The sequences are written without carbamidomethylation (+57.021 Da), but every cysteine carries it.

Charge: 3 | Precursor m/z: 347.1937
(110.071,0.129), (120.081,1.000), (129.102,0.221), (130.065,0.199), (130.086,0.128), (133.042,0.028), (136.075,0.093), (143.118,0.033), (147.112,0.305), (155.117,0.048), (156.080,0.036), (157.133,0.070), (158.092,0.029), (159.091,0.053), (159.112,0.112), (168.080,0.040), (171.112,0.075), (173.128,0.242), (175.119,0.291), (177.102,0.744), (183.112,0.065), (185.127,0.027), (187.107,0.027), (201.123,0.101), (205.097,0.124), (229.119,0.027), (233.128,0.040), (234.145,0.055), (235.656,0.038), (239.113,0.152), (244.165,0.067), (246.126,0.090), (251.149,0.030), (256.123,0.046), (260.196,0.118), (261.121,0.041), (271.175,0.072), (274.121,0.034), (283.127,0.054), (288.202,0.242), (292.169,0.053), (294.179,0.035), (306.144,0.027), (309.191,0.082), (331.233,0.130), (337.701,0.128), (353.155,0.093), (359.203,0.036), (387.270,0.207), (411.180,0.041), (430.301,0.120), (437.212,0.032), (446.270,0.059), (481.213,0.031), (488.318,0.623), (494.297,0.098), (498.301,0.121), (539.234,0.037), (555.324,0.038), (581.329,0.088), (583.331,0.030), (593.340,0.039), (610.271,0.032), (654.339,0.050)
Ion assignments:
y(1) +K	147.112
y(2) +L	260.196
y(3) +A	331.233
y(4) +V	430.301
b(2) +TH	239.113
b(3) +N	353.155
b(4) +W	539.234
b(5) +A	610.271
y(1)-H2O	129.102
y(1)-NH3	130.086
imm(H)	110.071
imm(W)	159.091
Call: THNWAVALK
Estimated confidence: high
Chemical formula: C48H74N14O12 | Precursor mass error: -1.7 ppm | Share of listed intensity explained: 20% | Neutral mass: 1038.559 Da | Stretches of unproven order: T1-H2

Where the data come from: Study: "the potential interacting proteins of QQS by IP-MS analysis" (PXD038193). Source organism: Arabidopsis thaliana. Anthers at flower stages 12-15 were collected; proteins were immunoprecipitated via the FLAG or GFP tag and analysed by LC-MS/MS on an LTQ instrument. Digestion enzyme: trypsin. Instrument: LTQ; fragmentation: HCD.